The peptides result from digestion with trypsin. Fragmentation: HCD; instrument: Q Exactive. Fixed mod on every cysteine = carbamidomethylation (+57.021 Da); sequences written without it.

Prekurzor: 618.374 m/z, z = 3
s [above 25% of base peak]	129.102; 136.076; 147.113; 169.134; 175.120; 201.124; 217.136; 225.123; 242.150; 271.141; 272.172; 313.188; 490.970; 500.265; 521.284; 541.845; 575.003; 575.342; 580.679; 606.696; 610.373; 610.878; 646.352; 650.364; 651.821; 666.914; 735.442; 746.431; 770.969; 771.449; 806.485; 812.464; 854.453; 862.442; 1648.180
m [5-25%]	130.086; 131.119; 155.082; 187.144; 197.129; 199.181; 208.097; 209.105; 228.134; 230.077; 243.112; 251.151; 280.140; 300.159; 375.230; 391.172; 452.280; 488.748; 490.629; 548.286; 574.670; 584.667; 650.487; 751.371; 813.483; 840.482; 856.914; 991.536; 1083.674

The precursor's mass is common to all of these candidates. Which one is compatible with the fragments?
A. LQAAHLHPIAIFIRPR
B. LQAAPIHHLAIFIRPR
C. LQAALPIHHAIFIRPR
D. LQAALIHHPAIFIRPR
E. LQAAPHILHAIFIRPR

A: LQAAHLHPIAIFIRPR.

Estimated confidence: 99%
Identified fragments: y1 = 175.120 | b2-NH3 = 225.123 | b2 = 242.150 | QAA internal = 271.141 | y2 = 272.172 | AAH internal = 280.140 | b3 = 313.188 | b5 = 521.284 | y9 2+ = 541.845 | y15 3+ = 580.679 | y10 2+ = 610.373 | y10 2+ iso1 = 610.878 | y11 2+ = 666.914 | y12 2+ = 735.442 | y13 2+ = 770.969 | y14 2+ = 806.485